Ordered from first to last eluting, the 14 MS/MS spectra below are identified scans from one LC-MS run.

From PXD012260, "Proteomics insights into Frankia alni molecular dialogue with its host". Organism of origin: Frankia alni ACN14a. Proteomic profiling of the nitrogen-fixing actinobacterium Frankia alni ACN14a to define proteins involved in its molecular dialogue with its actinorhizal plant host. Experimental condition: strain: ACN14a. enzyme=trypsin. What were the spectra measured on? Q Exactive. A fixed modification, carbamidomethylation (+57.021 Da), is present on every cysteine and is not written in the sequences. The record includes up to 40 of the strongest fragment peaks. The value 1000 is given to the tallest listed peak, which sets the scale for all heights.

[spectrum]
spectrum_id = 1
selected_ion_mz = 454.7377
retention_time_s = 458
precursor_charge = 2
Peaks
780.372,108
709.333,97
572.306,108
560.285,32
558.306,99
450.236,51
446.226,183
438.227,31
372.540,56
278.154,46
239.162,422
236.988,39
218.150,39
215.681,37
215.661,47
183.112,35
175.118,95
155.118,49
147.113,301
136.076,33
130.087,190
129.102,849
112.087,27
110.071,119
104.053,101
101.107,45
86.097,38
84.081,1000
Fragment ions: 147.113 -> y1+; 278.154 -> y2+; 450.236 -> y4+; 709.333 -> y6+; 780.372 -> y7+; 560.285 -> b5+; 129.102 -> y1-H2O+; 130.087 -> y1-NH3+; 183.112 -> b2-NH3+; 101.107 -> a1+; 446.226 -> p-NH3++; 84.081 -> immonium K-NH3; 104.053 -> immonium M
Possible sequences: {"KAMQTAMK": 0.99}
Mods: none
Share of listed intensity explained: 71%
Cleavages seen: 6 of 7
Source protein: Small ribosomal subunit protein uS3 (rpsC, Q0RRR5)
Species: Frankia alni

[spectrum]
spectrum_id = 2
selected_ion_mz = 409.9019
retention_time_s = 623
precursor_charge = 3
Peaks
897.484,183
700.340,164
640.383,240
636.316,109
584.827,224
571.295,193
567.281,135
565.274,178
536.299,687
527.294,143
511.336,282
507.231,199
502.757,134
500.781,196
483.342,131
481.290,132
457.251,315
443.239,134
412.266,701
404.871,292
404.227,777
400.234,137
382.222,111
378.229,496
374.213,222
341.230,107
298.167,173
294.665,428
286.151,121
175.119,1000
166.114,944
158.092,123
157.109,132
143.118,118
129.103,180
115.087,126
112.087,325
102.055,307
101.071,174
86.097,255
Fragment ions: 175.119 -> y1+; 166.114 -> y2++; 294.665 -> y4++; 500.781 -> y8++; 536.299 -> y9++; 341.230 -> b3+; 412.266 -> b4+; 511.336 -> b5+; 640.383 -> b6+; 897.484 -> b8+; 527.294 -> b9++; 157.109 -> y1-H2O+; 158.092 -> y1-NH3+; 443.239 -> y3-NH3+; 571.295 -> y4-NH3+; 286.151 -> y4-NH3++; 700.340 -> y5-NH3+; 483.342 -> a5+; 404.227 -> p-NH3+++; 86.097 -> immonium L/I; 101.071 -> immonium Q; 102.055 -> immonium E; 112.087 -> immonium R-NH3
Possible sequences: {"RALAVEQERR": 0.99}
Mods: none
Share of listed intensity explained: 70%
Cleavages seen: 8 of 9
Source protein: Band 7 domain-containing protein (FRAAL0512, Q0RTB4)
Species: Frankia alni

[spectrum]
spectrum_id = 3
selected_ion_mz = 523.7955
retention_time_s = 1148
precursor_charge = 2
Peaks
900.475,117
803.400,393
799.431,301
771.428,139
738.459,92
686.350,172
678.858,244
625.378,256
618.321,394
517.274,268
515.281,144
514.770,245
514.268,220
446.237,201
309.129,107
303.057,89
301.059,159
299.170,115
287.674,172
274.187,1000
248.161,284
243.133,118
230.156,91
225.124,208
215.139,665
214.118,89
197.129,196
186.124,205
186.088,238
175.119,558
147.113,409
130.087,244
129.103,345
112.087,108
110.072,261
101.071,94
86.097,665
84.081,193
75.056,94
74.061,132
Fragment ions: 175.119 -> y1+; 625.378 -> y5+; 738.459 -> y6+; 309.129 -> b3+; 515.281 -> p-NH3++; 86.097 -> immonium L/I; 110.072 -> immonium H; 112.087 -> immonium R-NH3
Possible sequences: {"GNHLHLLSR": 0.90}
Mods: none
Share of listed intensity explained: 22%
Cleavages seen: 3 of 8
Source protein: Non-ribosomal peptide synthetase (FRAAL4157, Q0RI72)
Species: Frankia alni
Likely co-fragmented peptide: ELGQTAGDVR [z=2] - 243.133 -> b2+; 274.187 -> y2+; 446.237 -> y4+; 517.274 -> y5+; 618.321 -> y6+; 803.400 -> y8+

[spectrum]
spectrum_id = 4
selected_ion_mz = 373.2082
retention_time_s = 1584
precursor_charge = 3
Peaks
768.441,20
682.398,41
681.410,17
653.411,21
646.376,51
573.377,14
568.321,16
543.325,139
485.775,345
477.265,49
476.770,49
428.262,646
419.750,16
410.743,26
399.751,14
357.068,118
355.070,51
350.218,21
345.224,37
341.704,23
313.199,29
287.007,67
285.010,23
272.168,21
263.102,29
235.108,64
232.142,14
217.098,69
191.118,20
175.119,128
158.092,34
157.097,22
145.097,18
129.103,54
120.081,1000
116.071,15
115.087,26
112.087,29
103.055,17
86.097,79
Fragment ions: 175.119 -> y1+; 543.325 -> y5+; 272.168 -> y5++; 350.218 -> y6++; 399.751 -> y7++; 428.262 -> y8++; 485.775 -> y9++; 263.102 -> b2+; 158.092 -> y1-NH3+; 681.410 -> y6-H2O+; 682.398 -> y6-NH3+; 341.704 -> y6-NH3++; 419.750 -> y8-NH3++; 476.770 -> y9-H2O++; 477.265 -> y9-NH3++; 235.108 -> a2+; 129.103 -> int GV-CO; 157.097 -> int GV; 313.199 -> int GVR; 86.097 -> immonium L/I; 112.087 -> immonium R-NH3; 120.081 -> immonium F
Possible sequences: {"FDGVRPASLR": 0.99}
Mods: none
Share of listed intensity explained: 82%
Cleavages seen: 6 of 9
Source protein: Histidinol dehydrogenase (hisD, Q0RFU6)
Species: Frankia alni

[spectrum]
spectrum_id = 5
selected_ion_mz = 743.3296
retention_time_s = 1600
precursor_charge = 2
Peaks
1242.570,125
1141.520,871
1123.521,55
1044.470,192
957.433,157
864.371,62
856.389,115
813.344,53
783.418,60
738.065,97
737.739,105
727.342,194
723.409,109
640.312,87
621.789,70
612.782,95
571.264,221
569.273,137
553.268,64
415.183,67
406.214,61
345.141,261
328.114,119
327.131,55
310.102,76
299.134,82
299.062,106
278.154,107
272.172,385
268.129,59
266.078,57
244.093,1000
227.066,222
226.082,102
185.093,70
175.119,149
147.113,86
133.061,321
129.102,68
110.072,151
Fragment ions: 147.113 -> y1+; 278.154 -> y2+; 406.214 -> y3+; 569.273 -> y4+; 640.312 -> y5+; 727.342 -> y6+; 856.389 -> y7+; 957.433 -> y8+; 1044.470 -> y9+; 1141.520 -> y10+; 571.264 -> y10++; 1242.570 -> y11+; 621.789 -> y11++; 244.093 -> b2+; 345.141 -> b3+; 129.102 -> y1-H2O+; 1123.521 -> y10-H2O+; 612.782 -> y11-H2O++; 226.082 -> b2-H2O+; 227.066 -> b2-NH3+; 327.131 -> b3-H2O+; 328.114 -> b3-NH3+; 185.093 -> int PS; 415.183 -> int PSTE
Possible sequences: {"DQTPSTESAYQMK": 0.99}
Mods: none
Share of listed intensity explained: 70%
Cleavages seen: 11 of 12
Source protein: Magnesium transport protein CorA (corA, Q0RSY6)
Species: Frankia alni

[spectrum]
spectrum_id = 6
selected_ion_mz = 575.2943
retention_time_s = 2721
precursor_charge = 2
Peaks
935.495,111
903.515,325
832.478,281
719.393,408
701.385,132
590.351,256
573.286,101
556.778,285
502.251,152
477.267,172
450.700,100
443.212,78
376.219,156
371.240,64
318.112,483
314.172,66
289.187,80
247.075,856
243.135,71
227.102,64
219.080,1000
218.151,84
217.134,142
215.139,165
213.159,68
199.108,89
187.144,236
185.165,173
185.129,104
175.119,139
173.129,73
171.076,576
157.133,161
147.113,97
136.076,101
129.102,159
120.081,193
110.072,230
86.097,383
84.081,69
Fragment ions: 147.113 -> y1+; 218.151 -> y2+; 289.187 -> y3+; 376.219 -> y4+; 477.267 -> y5+; 590.351 -> y6+; 719.393 -> y7+; 832.478 -> y8+; 903.515 -> y9+; 247.075 -> b2+; 318.112 -> b3+; 129.102 -> y1-H2O+; 701.385 -> y7-H2O+; 219.080 -> a2+; 157.133 -> int AL-CO; 185.129 -> int AL; 187.144 -> int LT-CO; 215.139 -> int LT; 243.135 -> int LE; 314.172 -> int ALE; 84.081 -> immonium K-NH3; 86.097 -> immonium L/I
Possible sequences: {"DMALELTSAAK": 0.99}
Mods: none
Share of listed intensity explained: 68%
Cleavages seen: 9 of 10
Source protein: ATP-dependent protease, Hsp 100, part of multi-chaperone system with DnaK, DnaJ, and GrpE (clpB, Q0RB85)
Species: Frankia alni

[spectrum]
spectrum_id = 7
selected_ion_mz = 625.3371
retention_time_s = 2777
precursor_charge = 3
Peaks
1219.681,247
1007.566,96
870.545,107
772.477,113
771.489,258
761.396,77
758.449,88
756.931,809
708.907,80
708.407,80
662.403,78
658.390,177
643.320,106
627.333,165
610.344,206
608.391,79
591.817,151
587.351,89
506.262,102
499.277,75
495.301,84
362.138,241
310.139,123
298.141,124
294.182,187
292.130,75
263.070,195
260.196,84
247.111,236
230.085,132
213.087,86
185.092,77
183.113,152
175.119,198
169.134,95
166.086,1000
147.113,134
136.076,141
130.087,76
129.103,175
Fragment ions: 147.113 -> y1+; 260.196 -> y2+; 587.351 -> y6+; 294.182 -> y6++; 658.390 -> y7+; 870.545 -> y9+; 1219.681 -> y12+; 610.344 -> y12++; 708.407 -> y14++; 756.931 -> y15++; 247.111 -> b2+; 362.138 -> b3+; 129.103 -> y1-H2O+; 130.087 -> y1-NH3+; 183.113 -> b2-CH4SO+; 298.141 -> b3-CH4SO+; 310.139 -> int DPP; 506.262 -> int PPVPD; 643.320 -> int PPVPDH; 708.907 -> y14++ M+1
Possible sequences: {"VM(ox)DPPVPDHVLAAANALK": 0.90}
Mods: oxidation on M2
Share of listed intensity explained: 52%
Cleavages seen: 9 of 17
Source protein: Adrenodoxin reductase (FRAAL2849, Q0RLW0)
Species: Frankia alni

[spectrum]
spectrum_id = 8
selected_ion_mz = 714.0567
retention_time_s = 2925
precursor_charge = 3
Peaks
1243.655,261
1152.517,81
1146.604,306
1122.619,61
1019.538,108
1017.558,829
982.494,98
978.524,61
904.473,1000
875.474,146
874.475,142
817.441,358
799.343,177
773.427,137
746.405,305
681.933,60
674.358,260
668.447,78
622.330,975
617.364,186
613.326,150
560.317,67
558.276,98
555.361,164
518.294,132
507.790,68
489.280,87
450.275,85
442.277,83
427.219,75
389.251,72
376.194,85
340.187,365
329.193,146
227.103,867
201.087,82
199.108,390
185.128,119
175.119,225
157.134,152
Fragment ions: 175.119 -> y1+; 329.193 -> y3+; 442.277 -> y4+; 555.361 -> y5+; 668.447 -> y6+; 1122.619 -> y11+; 978.524 -> y19++; 185.128 -> b2+; 157.134 -> a2+
Possible sequences: {"ALAADRTFTAPDGGQILLPGR": 0.90}
Mods: none
Share of listed intensity explained: 12%
Cleavages seen: 7 of 20
Source protein: Malate synthase G (aceB, Q0REJ5)
Species: Frankia alni

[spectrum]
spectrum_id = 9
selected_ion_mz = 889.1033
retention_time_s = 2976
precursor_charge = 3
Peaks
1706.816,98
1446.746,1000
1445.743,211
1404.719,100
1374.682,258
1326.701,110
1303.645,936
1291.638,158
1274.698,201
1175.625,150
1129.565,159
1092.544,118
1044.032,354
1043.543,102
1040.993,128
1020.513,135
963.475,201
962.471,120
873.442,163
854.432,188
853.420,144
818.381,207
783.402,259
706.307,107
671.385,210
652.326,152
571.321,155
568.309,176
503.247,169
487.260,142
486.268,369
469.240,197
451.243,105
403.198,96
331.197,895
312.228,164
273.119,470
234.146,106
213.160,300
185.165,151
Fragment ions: 486.268 -> y5+; 671.385 -> y7+; 1020.513 -> y10+; 1303.645 -> y12+; 652.326 -> y12++; 1374.682 -> y13+; 853.420 -> y16++; 273.119 -> b3+; 469.240 -> b5-H2O+; 568.309 -> b6-H2O+; 403.198 -> int PAYA
Possible sequences: {"SGQLTVATDSPAYAPWFSDGKPANGK": 0.90}
Mods: none
Share of listed intensity explained: 33%
Cleavages seen: 7 of 25
Source protein: ABC transporter substrate-binding protein (FRAAL2382, Q0RN61)
Species: Frankia alni

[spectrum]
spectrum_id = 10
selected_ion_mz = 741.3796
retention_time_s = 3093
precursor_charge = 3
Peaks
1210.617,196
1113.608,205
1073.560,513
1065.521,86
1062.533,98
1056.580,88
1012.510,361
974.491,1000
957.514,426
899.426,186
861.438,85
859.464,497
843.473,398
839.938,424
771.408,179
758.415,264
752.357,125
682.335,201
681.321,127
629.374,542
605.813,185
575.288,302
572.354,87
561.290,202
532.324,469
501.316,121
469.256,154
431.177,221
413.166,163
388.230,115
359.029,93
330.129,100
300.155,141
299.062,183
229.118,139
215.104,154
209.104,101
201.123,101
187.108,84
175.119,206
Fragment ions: 175.119 -> y1+; 388.230 -> y4+; 501.316 -> y5+; 572.354 -> y6+; 629.374 -> y7+; 758.415 -> y8+; 859.464 -> y9+; 974.491 -> y10+; 1073.560 -> y11+; 1210.617 -> y12+; 605.813 -> y12++; 771.408 -> y15++; 839.938 -> y16++; 215.104 -> b2+; 330.129 -> b3+; 431.177 -> b4+; 681.321 -> b6+; 752.357 -> b7+; 899.426 -> b8+; 1012.510 -> b9+; 575.288 -> b10++; 682.335 -> b12++; 413.166 -> b4-H2O+; 187.108 -> a2+; 209.104 -> int HA; 469.256 -> int IHAF
Possible sequences: {"VDDTIHAFLHVDTEGALAAAR": 0.99}
Mods: none
Share of listed intensity explained: 71%
Cleavages seen: 17 of 20
Source protein: Glutamyl-tRNA(Gln) amidotransferase subunit A (gatA, Q0RDI2)
Species: Frankia alni

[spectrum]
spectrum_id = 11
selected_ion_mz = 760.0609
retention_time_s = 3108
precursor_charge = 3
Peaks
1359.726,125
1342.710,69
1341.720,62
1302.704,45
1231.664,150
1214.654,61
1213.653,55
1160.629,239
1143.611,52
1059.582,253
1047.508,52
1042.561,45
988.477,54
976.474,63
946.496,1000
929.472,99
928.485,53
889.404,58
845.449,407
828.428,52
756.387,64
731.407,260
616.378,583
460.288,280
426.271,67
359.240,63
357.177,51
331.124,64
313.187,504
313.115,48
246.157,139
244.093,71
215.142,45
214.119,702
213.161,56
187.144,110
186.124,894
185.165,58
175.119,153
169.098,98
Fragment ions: 175.119 -> y1+; 246.157 -> y2+; 359.240 -> y3+; 460.288 -> y4+; 616.378 -> y6+; 731.407 -> y7+; 845.449 -> y8+; 946.496 -> y9+; 1059.582 -> y10+; 1160.629 -> y11+; 1231.664 -> y12+; 1302.704 -> y13+; 1359.726 -> y14+; 214.119 -> b2+; 313.187 -> b3+; 426.271 -> b4+; 756.387 -> b7+; 976.474 -> b9+; 1047.508 -> b10+; 828.428 -> y8-NH3+; 928.485 -> y9-H2O+; 929.472 -> y9-NH3+; 1042.561 -> y10-NH3+; 1143.611 -> y11-NH3+; 1213.653 -> y12-H2O+; 1341.720 -> y14-H2O+; 1342.710 -> y14-NH3+; 186.124 -> a2+; 185.165 -> int VI-CO; 213.161 -> int VI; 244.093 -> int DQ; 313.115 -> int DQS-H2O; 331.124 -> int DQS; 357.177 -> int IDQ; 1214.654 -> y12-H2O+ M+1
Possible sequences: {"NVVIDQSYGAATITNDGVTIAR": 0.99}
Mods: none
Share of listed intensity explained: 95%
Cleavages seen: 17 of 21
Source protein: Chaperonin GroEL 1 (groEL1, Q0RRL9)
Species: Frankia alni

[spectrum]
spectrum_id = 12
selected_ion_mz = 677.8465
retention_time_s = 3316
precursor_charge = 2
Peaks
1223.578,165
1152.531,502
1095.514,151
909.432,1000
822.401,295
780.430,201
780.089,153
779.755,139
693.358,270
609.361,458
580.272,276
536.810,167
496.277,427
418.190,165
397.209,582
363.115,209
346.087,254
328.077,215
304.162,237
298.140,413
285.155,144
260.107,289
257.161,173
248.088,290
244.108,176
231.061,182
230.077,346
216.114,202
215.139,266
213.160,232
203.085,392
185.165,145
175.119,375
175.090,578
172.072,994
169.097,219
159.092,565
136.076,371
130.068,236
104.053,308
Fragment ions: 248.088 -> y2+; 363.115 -> y3+; 172.072 -> b2+; 285.155 -> b3+; 780.430 -> b8+; 230.077 -> y2-H2O+; 231.061 -> y2-NH3+; 346.087 -> y3-NH3+; 257.161 -> a3+; 298.140 -> int PAE; 397.209 -> int PAEV; 496.277 -> int PAEVV; 609.361 -> int PAEVVL
Possible sequences: {"GNIPAEVVLVDND": 0.90}
Mods: none
Share of listed intensity explained: 37%
Cleavages seen: 5 of 12
Source protein: Organic hydroperoxide resistance protein (Partial) (FRAAL0026, Q0RUN0)
Species: Frankia alni
Likely co-fragmented peptide: MAGWSELFEER [z=2] - 175.119 -> y1+; 203.085 -> b2+; 260.107 -> b3+; 304.162 -> y2+; 580.272 -> y4+; 693.358 -> y5+; 822.401 -> y6+; 909.432 -> y7+; 1095.514 -> y8+; 1152.531 -> y9+; 1223.578 -> y10+

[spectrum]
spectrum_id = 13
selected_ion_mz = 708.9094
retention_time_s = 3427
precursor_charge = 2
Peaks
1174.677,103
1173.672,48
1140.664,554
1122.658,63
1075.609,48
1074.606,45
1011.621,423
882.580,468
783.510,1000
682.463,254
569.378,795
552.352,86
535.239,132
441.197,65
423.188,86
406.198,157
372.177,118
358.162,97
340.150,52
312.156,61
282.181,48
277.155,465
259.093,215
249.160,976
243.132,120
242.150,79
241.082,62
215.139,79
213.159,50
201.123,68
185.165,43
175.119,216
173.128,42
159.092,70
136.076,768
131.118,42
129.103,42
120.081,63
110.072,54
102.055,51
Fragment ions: 175.119 -> y1+; 569.378 -> y5+; 682.463 -> y6+; 783.510 -> y7+; 882.580 -> y8+; 1011.621 -> y9+; 1140.664 -> y10+; 277.155 -> b2+; 406.198 -> b3+; 535.239 -> b4+; 552.352 -> y5-NH3+; 1122.658 -> y10-H2O+; 249.160 -> a2+; 173.128 -> int VT-CO; 201.123 -> int VT; 215.139 -> int TL; 241.082 -> int EE-H2O; 259.093 -> int EE; 282.181 -> int LPA; 340.150 -> int EEV-H2O; 358.162 -> int EEV; 372.177 -> int LEE; 102.055 -> immonium E; 136.076 -> immonium Y
Possible sequences: {"YLEEVTLPALLR": 0.99}
Mods: none
Share of listed intensity explained: 88%
Cleavages seen: 7 of 11
Source protein: N5,N10-methylenetetrahydromethanopterin reductase-related protein (FRAAL4774, Q0RGH2)
Species: Frankia alni

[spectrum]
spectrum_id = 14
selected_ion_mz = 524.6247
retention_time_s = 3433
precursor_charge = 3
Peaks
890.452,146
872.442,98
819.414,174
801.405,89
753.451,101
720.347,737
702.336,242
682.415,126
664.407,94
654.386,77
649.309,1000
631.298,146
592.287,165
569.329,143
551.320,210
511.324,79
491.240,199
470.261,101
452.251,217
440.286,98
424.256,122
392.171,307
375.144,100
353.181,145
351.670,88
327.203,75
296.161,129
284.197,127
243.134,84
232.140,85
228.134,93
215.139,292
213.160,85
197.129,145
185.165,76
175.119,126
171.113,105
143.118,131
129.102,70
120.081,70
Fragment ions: 175.119 -> y1+; 232.140 -> y2+; 392.171 -> y3+; 491.240 -> y4+; 592.287 -> y5+; 649.309 -> y6+; 720.347 -> y7+; 819.414 -> y8+; 890.452 -> y9+; 243.134 -> b2+; 470.261 -> b5+; 569.329 -> b6+; 682.415 -> b7+; 753.451 -> b8+; 375.144 -> y3-NH3+; 631.298 -> y6-H2O+; 702.336 -> y7-H2O+; 351.670 -> y7-H2O++; 801.405 -> y8-H2O+; 872.442 -> y9-H2O+; 296.161 -> b3-H2O+; 353.181 -> b4-H2O+; 452.251 -> b5-H2O+; 551.320 -> b6-H2O+; 664.407 -> b7-H2O+; 215.139 -> a2+; 143.118 -> int AV-CO; 171.113 -> int AV; 185.165 -> int VL-CO; 213.160 -> int VL; 228.134 -> int AGV; 284.197 -> int VLA; 327.203 -> int AGVV
Possible sequences: {"ELAGVVLAVAGTVCGR": 0.99}
Mods: only the fixed ones
Share of listed intensity explained: 90%
Cleavages seen: 12 of 15
Source protein: Conserved integral membrane protein (FRAAL5339, Q0REY0)
Species: Frankia alni